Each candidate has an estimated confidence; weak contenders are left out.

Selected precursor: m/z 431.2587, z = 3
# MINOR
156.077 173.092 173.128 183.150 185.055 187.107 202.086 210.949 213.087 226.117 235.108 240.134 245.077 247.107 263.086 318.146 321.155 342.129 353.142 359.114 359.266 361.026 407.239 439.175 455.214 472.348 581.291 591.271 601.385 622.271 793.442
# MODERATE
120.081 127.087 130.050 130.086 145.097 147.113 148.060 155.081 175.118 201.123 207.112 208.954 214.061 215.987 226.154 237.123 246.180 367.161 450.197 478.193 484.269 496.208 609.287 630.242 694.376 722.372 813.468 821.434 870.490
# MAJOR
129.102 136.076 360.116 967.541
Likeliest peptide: VPKPGPDEILVK
Match confidence: very high, 99%
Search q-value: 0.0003; Precursor neutral mass: 1290.754 Da; Specificity: one end was not made by the enzyme; Order not shown by the fragments: V1-K3, P6-D7
Peak annotations:
m/z 147.113: y1 +K
m/z 246.180: y2 +V
m/z 359.266: y3 +L
m/z 472.348: y4 +I
m/z 601.385: y5 +E
m/z 813.468: y7 +PD
m/z 407.239: y7^2
m/z 870.490: y8 +G
m/z 967.541: y9 +P
m/z 484.269: y9^2
m/z 129.102: y1-H2O
m/z 130.086: y1-NH3

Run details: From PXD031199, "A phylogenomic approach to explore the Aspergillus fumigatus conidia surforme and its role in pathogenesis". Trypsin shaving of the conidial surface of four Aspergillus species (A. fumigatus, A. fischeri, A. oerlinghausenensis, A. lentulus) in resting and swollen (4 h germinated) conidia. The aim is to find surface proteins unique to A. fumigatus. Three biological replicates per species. Experimental condition: material: conidial surface peptides (trypsin shaving); medium: potato dextrose agar. The peptides come from proteins digested with trypsin. Analysis was carried out on Q Exactive HF.